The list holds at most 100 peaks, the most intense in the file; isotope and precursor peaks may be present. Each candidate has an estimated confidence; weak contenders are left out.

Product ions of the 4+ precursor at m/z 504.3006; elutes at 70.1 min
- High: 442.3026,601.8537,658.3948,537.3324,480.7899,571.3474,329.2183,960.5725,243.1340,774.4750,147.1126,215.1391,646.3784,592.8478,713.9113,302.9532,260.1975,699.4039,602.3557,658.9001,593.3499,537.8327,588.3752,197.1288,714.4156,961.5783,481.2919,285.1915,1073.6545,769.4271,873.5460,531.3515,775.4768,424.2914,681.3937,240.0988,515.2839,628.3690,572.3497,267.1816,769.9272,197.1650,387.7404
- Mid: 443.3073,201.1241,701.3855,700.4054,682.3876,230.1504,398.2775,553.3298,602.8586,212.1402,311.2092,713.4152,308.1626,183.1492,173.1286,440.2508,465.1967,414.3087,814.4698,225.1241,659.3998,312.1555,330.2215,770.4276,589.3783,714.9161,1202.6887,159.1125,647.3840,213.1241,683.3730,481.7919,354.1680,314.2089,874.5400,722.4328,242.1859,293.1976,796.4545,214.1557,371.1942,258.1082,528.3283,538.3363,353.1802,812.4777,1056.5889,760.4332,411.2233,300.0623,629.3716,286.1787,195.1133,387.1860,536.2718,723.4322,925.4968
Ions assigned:
147.1126	y1
173.1286	TV-CO internal
197.1288	TI-H2O internal
201.1241	TV internal
212.1402	b2-H2O
213.1241	b2-NH3
215.1391	TI internal
225.1241	LE-H2O internal
230.1504	b2
240.0988	EQ-H2O internal
242.1859	y2-H2O
243.1340	LE internal
258.1082	EQ internal
260.1975	y2
286.1787	b5^2
311.2092	b3-H2O
314.2089	TVL internal
329.2183	b3
330.2215	b3+i
353.1802	LEQ-H2O internal
371.1942	LEQ internal
387.1860	DGTI internal
387.7404	y7^2
414.3087	a4
424.2914	b4-H2O
442.3026	b4
443.3073	b4+i
480.7899	y9^2
481.2919	y9^2+i
481.7919	y9^2+2i
528.3283	y10-H2O^2
531.3515	y5
537.3324	y10^2
537.8327	y10^2+i
538.3363	y10^2+2i
553.3298	b5-H2O
571.3474	b5
572.3497	b5+i
592.8478	y11-H2O^2
593.3499	y11-H2O^2+i
601.8537	y11^2
602.3557	y11^2+i
602.8586	y11^2+2i
628.3690	y6-H2O
629.3716	y6-H2O+i
646.3784	y6
647.3840	y6+i
658.3948	y12^2
658.9001	y12^2+i
659.3998	y12^2+2i
681.3937	b6-H2O
699.4039	b6
700.4054	b6+i
713.4152	y13-H2O^2
713.9113	y13-NH3^2
714.4156	y13-NH3^2+i
714.9161	y13-NH3^2+2i
722.4328	y13^2
774.4750	y7
775.4768	y7+i
873.5460	y8
960.5725	y9
961.5783	y9+i
1073.6545	y10
1202.6887	y11
Candidate peptides:
* KTVLEQLELSVKDGTILK (confidence 0.99)
Modifications: none | Molecular formula: C90H160N22O29 | Calculated mass: 2013.1722 Da | Mass error: +0.6 ppm | Share of listed intensity explained: 79% | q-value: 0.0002 | Measured neutral mass: 2013.173 Da | Order not fixed by the main ion series: K1-T2, G14-I16

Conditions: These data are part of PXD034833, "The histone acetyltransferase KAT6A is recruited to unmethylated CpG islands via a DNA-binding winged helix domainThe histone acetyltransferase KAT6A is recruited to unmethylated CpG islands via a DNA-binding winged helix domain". The sample was obtained from Homo sapiens. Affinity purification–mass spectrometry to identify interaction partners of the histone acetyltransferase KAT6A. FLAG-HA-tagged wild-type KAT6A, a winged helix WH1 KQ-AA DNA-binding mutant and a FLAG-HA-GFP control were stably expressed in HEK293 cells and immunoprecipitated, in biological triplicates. Conditions of this sample: strain: HEK293; material: cells; extract: FLAG immunoprecipitation. Protein cleavage by trypsin. Instrument used: Q Exactive HF. Fragmentation used: HCD.